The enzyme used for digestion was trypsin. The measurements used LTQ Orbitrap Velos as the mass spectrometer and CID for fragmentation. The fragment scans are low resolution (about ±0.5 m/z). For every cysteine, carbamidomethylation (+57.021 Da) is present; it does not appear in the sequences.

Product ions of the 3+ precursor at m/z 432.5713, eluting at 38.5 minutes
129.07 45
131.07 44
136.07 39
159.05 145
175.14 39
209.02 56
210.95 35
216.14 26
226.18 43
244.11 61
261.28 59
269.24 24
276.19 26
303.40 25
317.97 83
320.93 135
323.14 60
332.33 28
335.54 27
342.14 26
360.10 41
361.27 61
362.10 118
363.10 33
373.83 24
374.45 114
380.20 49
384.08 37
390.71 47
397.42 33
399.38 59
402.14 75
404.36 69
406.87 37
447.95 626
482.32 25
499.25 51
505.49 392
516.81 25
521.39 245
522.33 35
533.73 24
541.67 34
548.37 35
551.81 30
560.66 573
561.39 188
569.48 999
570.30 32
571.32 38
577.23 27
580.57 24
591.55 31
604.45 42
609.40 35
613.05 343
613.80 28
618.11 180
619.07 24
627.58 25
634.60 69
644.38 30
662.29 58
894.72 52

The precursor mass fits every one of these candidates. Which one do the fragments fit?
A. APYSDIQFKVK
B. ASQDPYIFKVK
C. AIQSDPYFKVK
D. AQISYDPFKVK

The answer is B. Tally of matched b and y ions: 7 for A, 15 for B, 4 for C and 6 for D.

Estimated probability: 99%
Peaks accounted for:
131.07	a2
136.07	Imm-Y
159.05	b2
317.97	y5^2
374.45	y3
399.38	y6^2
402.14	b4
447.95	y7^2
499.25	b5
505.49	y8^2
521.39	y4
522.33	y4 13C
569.48	y9^2
613.05	y10^2
634.60	y5
662.29	b6
894.72	y7